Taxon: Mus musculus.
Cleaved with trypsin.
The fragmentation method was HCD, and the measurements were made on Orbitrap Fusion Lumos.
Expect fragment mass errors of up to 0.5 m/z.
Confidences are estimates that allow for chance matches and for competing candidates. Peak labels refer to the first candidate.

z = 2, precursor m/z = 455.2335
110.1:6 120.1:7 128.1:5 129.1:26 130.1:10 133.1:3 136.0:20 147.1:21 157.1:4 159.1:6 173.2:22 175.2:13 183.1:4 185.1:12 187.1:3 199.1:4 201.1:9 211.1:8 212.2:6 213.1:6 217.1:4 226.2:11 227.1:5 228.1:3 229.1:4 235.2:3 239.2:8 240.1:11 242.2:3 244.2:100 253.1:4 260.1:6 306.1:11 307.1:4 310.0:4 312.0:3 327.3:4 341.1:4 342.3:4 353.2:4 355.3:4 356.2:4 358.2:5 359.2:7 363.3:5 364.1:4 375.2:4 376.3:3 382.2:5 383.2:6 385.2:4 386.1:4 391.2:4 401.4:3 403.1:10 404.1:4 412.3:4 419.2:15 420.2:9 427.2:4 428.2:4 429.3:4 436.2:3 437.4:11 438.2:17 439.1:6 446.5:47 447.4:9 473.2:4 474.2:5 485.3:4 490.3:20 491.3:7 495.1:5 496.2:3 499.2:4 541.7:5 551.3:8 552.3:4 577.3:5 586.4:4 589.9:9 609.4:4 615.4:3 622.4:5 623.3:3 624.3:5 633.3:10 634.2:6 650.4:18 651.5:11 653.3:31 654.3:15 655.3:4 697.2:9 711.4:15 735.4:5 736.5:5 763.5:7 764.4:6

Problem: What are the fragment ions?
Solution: 136.0 (immonium Y) | 157.1 (y1-H2O+) | 175.2 (y1+) | 229.1 (a2+) | 239.2 (b2-H2O+) | 240.1 (b2-NH3+) | 306.1 (y2+) | 403.1 (b3-NH3+) | 404.1 (b3-NH3+ isotope) | 419.2 (y3+) | 420.2 (b3+) | 446.5 (parent-H2O++) | 490.3 (y4+) | 653.3 (y5+) | 654.3 (y5+ isotope) | 735.4 (b6+)

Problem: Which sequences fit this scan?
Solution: QQYALMR, very high